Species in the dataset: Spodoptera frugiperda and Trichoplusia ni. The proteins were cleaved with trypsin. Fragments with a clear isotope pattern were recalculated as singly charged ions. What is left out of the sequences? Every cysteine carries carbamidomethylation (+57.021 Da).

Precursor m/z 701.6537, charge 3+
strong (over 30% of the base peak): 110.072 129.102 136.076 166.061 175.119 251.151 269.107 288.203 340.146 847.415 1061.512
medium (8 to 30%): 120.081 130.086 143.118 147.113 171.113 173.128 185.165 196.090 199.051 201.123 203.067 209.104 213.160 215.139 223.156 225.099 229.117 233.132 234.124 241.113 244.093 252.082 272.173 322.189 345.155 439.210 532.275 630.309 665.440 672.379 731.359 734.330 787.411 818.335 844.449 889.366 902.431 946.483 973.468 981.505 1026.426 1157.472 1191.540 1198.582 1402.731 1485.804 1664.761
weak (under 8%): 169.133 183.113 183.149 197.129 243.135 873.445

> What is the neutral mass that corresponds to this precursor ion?
The calculation (m/z − 1.00728) × 3 returns 2101.939 Da.

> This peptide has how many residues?
18 amino acid residues.

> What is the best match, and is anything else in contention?
MHAVTYDSHDVLSDEDLR - 0.99

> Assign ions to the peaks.
110.072 (imm H), 136.076 (imm Y), 143.118 (internal AV-CO), 171.113 (internal AV), 173.128 (internal VT-CO), 175.119 (y1), 183.113 (internal VT-H2O), 185.165 (internal VL-CO), 201.123 (internal VT), 203.067 (internal DS), 209.104 (internal HA), 213.160 (internal VL), 225.099 (internal SH), 229.117 (internal DL), 241.113 (a2), 269.107 (b2), 288.203 (y2), 340.146 (b3), 439.210 (b4), 532.275 (y4), 734.330 (y6), 847.415 (y7), 946.483 (y8), 1061.512 (y9), 1157.472 (b10), 1198.582 (y10), 1664.761 (y14)

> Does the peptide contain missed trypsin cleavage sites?
No, none.

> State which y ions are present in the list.
y1, y2, y4, y6, y7, y8, y9, y10 and y14.

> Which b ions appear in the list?
b2, b3, b4 and b10.

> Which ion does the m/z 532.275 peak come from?
At m/z 532.275: y4, corresponding to the last 4 residues (EDLR), charge 1+.